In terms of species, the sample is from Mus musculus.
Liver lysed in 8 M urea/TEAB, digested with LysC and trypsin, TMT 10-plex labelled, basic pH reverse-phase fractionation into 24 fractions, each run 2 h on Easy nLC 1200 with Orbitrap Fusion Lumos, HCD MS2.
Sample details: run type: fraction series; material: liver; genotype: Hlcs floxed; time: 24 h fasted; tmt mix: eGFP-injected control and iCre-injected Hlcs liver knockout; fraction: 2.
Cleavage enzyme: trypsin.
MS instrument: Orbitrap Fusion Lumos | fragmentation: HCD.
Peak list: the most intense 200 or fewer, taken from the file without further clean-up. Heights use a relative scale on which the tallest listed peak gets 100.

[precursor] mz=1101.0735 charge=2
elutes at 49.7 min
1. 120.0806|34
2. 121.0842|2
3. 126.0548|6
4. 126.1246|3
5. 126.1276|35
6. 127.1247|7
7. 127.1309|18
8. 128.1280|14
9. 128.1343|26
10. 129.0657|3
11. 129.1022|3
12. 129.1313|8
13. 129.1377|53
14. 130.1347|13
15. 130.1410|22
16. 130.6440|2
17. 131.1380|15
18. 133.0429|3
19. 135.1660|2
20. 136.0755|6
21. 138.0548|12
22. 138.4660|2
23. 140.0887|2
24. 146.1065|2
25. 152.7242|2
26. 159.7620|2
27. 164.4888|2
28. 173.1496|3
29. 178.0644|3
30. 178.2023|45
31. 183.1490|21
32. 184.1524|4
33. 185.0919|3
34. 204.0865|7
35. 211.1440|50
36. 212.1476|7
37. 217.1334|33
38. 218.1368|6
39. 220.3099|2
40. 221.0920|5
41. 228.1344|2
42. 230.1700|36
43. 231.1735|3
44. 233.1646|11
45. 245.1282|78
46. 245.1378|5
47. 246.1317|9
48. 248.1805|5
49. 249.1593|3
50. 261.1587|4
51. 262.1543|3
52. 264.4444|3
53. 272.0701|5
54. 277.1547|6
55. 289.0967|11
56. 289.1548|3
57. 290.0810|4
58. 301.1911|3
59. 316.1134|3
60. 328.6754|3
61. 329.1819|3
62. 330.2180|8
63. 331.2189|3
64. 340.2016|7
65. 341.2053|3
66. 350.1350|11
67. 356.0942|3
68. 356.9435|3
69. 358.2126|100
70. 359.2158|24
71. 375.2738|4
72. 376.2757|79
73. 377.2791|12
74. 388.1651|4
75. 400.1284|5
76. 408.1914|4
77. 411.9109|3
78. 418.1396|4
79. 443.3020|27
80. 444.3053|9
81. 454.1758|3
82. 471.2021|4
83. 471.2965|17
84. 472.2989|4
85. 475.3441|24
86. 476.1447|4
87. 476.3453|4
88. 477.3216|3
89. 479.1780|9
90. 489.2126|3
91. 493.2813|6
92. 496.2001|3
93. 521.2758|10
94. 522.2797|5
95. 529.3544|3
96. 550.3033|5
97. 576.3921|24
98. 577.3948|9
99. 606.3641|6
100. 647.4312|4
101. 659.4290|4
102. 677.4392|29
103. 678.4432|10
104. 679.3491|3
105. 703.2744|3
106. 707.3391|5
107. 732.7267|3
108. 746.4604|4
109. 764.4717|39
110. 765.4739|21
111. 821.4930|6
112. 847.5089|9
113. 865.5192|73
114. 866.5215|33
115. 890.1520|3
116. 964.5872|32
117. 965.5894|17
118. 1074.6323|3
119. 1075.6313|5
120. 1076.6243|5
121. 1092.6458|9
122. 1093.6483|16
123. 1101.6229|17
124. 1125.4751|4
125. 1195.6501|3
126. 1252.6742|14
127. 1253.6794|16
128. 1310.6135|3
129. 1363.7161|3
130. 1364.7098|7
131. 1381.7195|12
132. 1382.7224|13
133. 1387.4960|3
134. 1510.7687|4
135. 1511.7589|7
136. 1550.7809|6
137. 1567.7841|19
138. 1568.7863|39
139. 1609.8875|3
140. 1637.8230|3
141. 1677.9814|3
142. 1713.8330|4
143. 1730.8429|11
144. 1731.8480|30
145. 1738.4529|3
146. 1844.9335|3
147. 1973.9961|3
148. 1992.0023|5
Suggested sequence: LPFIYGEEC[+57.0215]QVTSTTVK[+229.1629]
Certainty: 0.99
Alternatives: n/a
Chemical formula: C96[13C]4H158N21[15N]O31S
Calculated monoisotopic mass: 2200.1289 Da
Mass error: +1.6 ppm
Bonds covered: 15 of 16
Species: Mus musculus
Residues whose order the peaks leave open: L1-P2
Fragment annotation: 358.2126 -> b3+; 376.2757 -> y1+; 245.1282 -> internal PF; 865.5192 -> y6+; 129.1377 -> reporter; 211.1440 -> b2+; 764.4717 -> y5+; 230.1700 -> intact tag; 126.1276 -> reporter; 120.0806 -> imm F; 217.1334 -> internal PF-CO; 866.5215 -> y6+ isotope; 964.5872 -> y7+; 677.4392 -> y4+; 443.3020 -> a4+; 128.1343 -> reporter; 576.3921 -> y3+; 359.2158 -> b3+ isotope; 475.3441 -> y2+; 130.1410 -> reporter; 765.4739 -> y5+ isotope; 183.1490 -> a2+; 1567.7841 -> y12+; 127.1309 -> reporter; 471.2965 -> b4+; 965.5894 -> y7+ isotope; 1253.6794 -> y9+ isotope; 131.1380 -> reporter; 1252.6742 -> y9+; 128.1280 -> reporter; 130.1347 -> reporter; 1382.7224 -> y10+ isotope; 1381.7195 -> y10+; 377.2791 -> y1+ isotope; 1730.8429 -> y13+; 350.1350 -> internal YGE; 289.0967 -> internal C[+57.0215]Q; 233.1646 -> internal FI-CO; 521.2758 -> internal PFIY; 678.4432 -> y4+ isotope; 444.3053 -> a4+ isotope; 1092.6458 -> y8+; 246.1317 -> internal PF isotope; 577.3948 -> y3+ isotope; 479.1780 -> internal YGEE; 847.5089 -> y6-H2O+; 129.1313 -> reporter; 330.2180 -> a3+; 340.2016 -> b3-H2O+; 212.1476 -> b2+ isotope; 127.1247 -> reporter; 136.0755 -> imm Y; 277.1547 -> internal IY; 218.1368 -> internal PF-CO isotope; 400.1284 -> internal EC[+57.0215]Q-H2O; 272.0701 -> internal EC[+57.0215]-H2O; 707.3391 -> internal PFIYGE; 221.0920 -> internal YG; 522.2797 -> internal PFIY isotope; 1713.8330 -> y13-NH3+; 388.1651 -> internal C[+57.0215]QV; 184.1524 -> a2+ isotope; 418.1396 -> internal EC[+57.0215]Q; 261.1587 -> internal FI; 472.2989 -> b4+ isotope; 659.4290 -> y4-H2O+; 476.1447 -> internal GEEC[+57.0215]; 290.0810 -> internal EC[+57.0215]; 476.3453 -> y2+ isotope; 1510.7687 -> y11+; 746.4604 -> y5-H2O+; 1074.6323 -> y8-H2O+; 1363.7161 -> y10-H2O+; 231.1735 -> intact tag isotope; 331.2189 -> a3+ isotope; 316.1134 -> internal GEE; 341.2053 -> b3-H2O+ isotope; 489.2126 -> internal C[+57.0215]QVT; 126.1246 -> reporter; 249.1593 -> internal IY-CO; 329.1819 -> internal QVT; 133.0429 -> imm C(cam); 228.1344 -> internal QV; 121.0842 -> imm F isotope